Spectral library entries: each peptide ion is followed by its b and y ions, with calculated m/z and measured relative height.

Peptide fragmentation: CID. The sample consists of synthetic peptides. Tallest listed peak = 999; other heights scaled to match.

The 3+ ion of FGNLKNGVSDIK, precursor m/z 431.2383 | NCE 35
147.113 40 y(1)+
205.097 60 b(2)+
231.632 40 y(4)++
260.197 709 y(2)+
281.166 90 y(5)++
309.676 40 y(6)++
319.140 30 b(3)+
337.685 120 b(6)++
366.195 140 b(7)++
375.224 70 y(3)+
415.730 410 b(8)++
459.246 50 b(9)++
462.256 999 y(4)+
487.287 70 y(9)++
516.759 320 b(10)++
544.309 100 y(10)++
560.319 130 b(5)+
561.324 170 y(5)+
572.820 60 y(11)++
573.301 70 b(11)++
618.346 170 y(6)+
674.362 50 b(6)+
731.383 30 b(7)+
732.389 30 y(7)+
830.452 10 b(8)+

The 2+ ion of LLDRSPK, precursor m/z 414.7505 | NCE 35
147.113 500 y(1)+
227.175 375 b(2)+
244.166 500 y(2)+
301.666 250 y(5)++
331.198 250 y(3)+
341.698 250 b(6)++
342.202 250 b(3)+
358.208 749 y(6)++
487.299 500 y(4)+
498.303 500 b(4)+
585.336 500 b(5)+
602.326 624 y(5)+
682.388 999 b(6)+
715.410 375 y(6)+

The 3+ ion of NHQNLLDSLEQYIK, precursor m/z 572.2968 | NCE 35
260.197 60 y(2)+
304.151 110 b(5)++
360.693 270 b(6)++
397.226 40 y(6)++
418.206 90 b(7)++
423.260 90 y(3)+
440.742 80 y(7)++
461.723 220 b(8)++
494.211 80 b(4)+
498.256 140 y(8)++
518.265 240 b(9)++
551.319 170 y(4)+
554.798 110 y(9)++
582.786 120 b(10)++
607.295 340 b(5)+
646.815 130 b(11)++
680.361 739 y(5)+
720.379 180 b(6)+
728.347 430 b(12)++
784.889 999 b(13)++
793.445 90 y(6)+
835.406 70 b(7)+
880.477 90 y(7)+
922.438 70 b(8)+
995.504 270 y(8)+
1035.522 10 b(9)+
1108.589 20 y(9)+

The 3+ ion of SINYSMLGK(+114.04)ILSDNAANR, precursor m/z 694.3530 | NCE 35
201.123 30 b(2)+
289.162 40 y(2)+
315.166 80 b(3)+
360.199 90 y(3)+
374.173 20 y(7)++
431.236 130 y(4)+
478.230 100 b(4)+
487.257 50 y(9)++
545.279 110 y(5)+
554.776 30 b(9)++
565.262 40 b(5)+
608.326 90 y(10)++
611.318 140 b(10)++
636.836 260 y(11)++
660.306 280 y(6)+
667.860 90 b(11)++
711.376 40 b(12)++
747.338 559 y(7)+
758.899 170 y(13)++
768.890 30 b(13)++
802.415 559 y(14)++
809.386 70 b(7)+
825.911 30 b(14)++
860.422 220 y(8)+
861.430 190 b(15)++
866.408 20 b(8)+
883.946 240 y(15)++
896.949 20 b(16)++
940.968 999 y(16)++
953.970 20 b(17)++
973.506 40 y(9)+
1108.546 50 b(9)+
1221.630 60 b(10)+
1334.714 10 b(11)+

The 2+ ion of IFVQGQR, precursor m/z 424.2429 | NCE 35
175.119 20 y(1)+
261.160 509 b(2)+
294.167 80 y(5)++
303.178 20 y(2)+
360.228 360 b(3)+
367.701 60 y(6)++
488.287 410 b(4)+
587.326 999 y(5)+
673.367 20 b(6)+
734.394 90 y(6)+

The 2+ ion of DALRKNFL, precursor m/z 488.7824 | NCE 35
187.071 70 b(2)+
261.158 20 y(4)++
279.170 130 y(2)+
292.679 20 b(5)++
300.155 20 b(3)+
339.208 20 y(5)++
349.701 80 b(6)++
393.213 20 y(3)+
395.750 150 y(6)++
423.235 360 b(7)++
431.269 999 y(7)++
456.257 110 b(4)+
521.308 40 y(4)+
584.352 190 b(5)+
677.409 70 y(5)+
698.394 160 b(6)+
790.493 40 y(6)+
845.463 20 b(7)+

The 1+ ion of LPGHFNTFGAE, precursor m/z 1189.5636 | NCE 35
405.224 10 b(4)+
524.235 30 y(5)+
552.293 130 b(5)+
638.278 40 y(6)+
666.336 110 b(6)+
767.383 160 b(7)+
785.346 80 y(7)+
914.452 440 b(8)+
922.405 340 y(8)+
971.473 190 b(9)+
979.427 669 y(9)+
1042.510 999 b(10)+
1076.480 290 y(10)+

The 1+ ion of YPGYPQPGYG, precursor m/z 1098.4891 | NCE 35
318.145 40 b(3)+
393.177 769 y(4)+
481.208 120 b(4)+
521.235 10 y(5)+
578.261 30 b(5)+
618.288 789 y(6)+
706.320 999 b(6)+
781.352 130 y(7)+
803.372 90 b(7)+
838.373 130 y(8)+
860.394 120 b(8)+
935.426 340 y(9)+
1023.457 509 b(9)+

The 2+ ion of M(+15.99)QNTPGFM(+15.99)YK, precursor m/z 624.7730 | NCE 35
276.101 180 b(2)+
310.176 60 y(2)+
379.681 60 y(6)++
390.144 140 b(3)+
457.212 120 y(3)+
491.192 390 b(4)+
551.255 20 y(9)++
588.245 10 b(5)+
604.280 30 y(4)+
661.301 60 y(5)+
758.354 999 y(6)+
792.334 20 b(7)+
859.402 220 y(7)+
939.370 40 b(8)+
973.445 300 y(8)+
1101.503 10 y(9)+
1102.433 30 b(9)+

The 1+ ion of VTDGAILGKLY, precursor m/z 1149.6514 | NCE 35
423.260 20 y(3)+
444.209 20 b(5)+
480.282 60 y(4)+
557.293 80 b(6)+
593.366 100 y(5)+
670.377 110 b(7)+
706.450 30 y(6)+
727.398 80 b(8)+
834.508 150 y(8)+
855.493 180 b(9)+
949.535 40 y(9)+
968.578 999 b(10)+